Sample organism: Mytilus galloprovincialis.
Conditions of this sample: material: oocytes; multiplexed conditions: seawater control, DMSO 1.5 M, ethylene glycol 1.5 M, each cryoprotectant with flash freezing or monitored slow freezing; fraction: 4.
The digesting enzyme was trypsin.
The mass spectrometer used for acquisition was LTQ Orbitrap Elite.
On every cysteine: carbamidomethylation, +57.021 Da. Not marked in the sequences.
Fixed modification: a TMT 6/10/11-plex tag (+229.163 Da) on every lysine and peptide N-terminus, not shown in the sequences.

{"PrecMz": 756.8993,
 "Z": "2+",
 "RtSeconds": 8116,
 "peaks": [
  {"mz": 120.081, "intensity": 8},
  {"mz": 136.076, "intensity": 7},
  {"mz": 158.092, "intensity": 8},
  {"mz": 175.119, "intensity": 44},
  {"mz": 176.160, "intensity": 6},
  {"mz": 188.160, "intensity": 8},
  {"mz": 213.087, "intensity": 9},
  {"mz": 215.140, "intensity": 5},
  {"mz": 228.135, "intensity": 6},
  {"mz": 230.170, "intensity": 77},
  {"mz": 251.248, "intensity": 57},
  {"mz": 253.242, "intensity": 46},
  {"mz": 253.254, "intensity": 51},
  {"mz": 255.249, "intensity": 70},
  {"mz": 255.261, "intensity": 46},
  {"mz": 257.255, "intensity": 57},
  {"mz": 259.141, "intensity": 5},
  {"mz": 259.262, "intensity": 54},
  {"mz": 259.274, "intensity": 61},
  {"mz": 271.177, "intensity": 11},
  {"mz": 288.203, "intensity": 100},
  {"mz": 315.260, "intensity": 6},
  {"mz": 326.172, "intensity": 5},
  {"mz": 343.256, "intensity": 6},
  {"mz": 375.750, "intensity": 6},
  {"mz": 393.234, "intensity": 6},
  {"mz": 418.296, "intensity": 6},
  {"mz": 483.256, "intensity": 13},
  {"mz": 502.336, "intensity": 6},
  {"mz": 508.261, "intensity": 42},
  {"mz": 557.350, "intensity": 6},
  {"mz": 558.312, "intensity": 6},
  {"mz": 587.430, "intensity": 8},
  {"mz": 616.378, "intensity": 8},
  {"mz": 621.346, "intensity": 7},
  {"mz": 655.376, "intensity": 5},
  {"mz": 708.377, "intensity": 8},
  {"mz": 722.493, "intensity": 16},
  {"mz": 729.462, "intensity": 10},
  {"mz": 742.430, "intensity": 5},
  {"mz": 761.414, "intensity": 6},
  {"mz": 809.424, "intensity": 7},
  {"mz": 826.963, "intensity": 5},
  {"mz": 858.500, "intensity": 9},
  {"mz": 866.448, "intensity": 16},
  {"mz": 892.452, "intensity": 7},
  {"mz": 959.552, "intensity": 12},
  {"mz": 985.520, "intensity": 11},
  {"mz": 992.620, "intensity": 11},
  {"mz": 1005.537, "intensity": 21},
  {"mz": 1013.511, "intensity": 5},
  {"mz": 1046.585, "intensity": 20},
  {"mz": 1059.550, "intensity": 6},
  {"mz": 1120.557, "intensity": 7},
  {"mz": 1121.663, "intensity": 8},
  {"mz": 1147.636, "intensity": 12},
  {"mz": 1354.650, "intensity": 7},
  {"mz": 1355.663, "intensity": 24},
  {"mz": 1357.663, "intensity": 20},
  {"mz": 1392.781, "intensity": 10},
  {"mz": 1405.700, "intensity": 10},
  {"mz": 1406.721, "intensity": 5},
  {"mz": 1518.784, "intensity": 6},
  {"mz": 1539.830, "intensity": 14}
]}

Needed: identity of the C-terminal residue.
The residue is arginine (R).

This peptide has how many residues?
Number of residues: 11.

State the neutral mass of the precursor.
That works out to 1511.784 Da: (m/z − 1.00728) × 2.

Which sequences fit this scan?
YDISTGFPDIR - 99%

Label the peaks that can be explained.
288.20 = y2, 230.17 = whole tag, 175.12 = y1, 508.26 = b2, 1005.54 = y9, 866.45 = b6, 483.26 = y4-NH3, 985.52 = a7, 271.18 = y2-NH3, 708.38 = b4, 120.08 = F immonium, 158.09 = y1-NH3, 1120.56 = y10, 621.35 = b3, 892.45 = y8, 809.42 = b5, 136.08 = Y immonium, 393.23 = b1, 326.17 = internal PDI, 1013.51 = b7
Probable second peptide in the scan: KYIEETSTELNLLTR, 3+, precursor 756.77. Ions: 502.34 = y4, 616.38 = y5, 729.46 = y6, 858.50 = y7, 959.55 = y8, 992.62 = b4, 1046.59 = y9, 1121.66 = b5, 1147.64 = y10, 1539.83 = b9